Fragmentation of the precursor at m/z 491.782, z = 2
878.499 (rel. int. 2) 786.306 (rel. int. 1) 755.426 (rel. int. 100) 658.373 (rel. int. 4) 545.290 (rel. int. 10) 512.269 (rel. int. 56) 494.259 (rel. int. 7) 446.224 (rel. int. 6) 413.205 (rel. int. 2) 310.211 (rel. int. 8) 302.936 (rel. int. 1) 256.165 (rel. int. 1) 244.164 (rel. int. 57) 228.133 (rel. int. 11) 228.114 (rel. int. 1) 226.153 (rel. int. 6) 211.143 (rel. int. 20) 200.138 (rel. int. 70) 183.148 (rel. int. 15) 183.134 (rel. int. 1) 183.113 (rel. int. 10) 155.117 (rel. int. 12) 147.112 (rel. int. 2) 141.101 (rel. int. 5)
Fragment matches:
- 147.112: y1
- 244.164: y2
- 658.373: y6
- 755.426: y7
- 228.133: b2
- 226.153: y2-H2O
- 200.138: a2
- 512.269: int. PDVLS
Candidate: LNPDVLSPK
Probability: 0.60
Other candidates: something else, probability 0.40

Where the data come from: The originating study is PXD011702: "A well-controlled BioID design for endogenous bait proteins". The sample is from Homo sapiens. Recorded for this sample: strain: HCT116; material: cells; treatment: doxorubicin and biotin; dose: doxorubicin 1 µM; biotin 50 µM; time: 24 h; medium: McCoy's 5A with dialyzed FBS; extract: streptavidin enrichment of biotinylated proteins. For digestion, trypsin was used. Run on Q Exactive. The peak lists were processed by MaxQuant, which moves fragments of known charge to their 1+ m/z.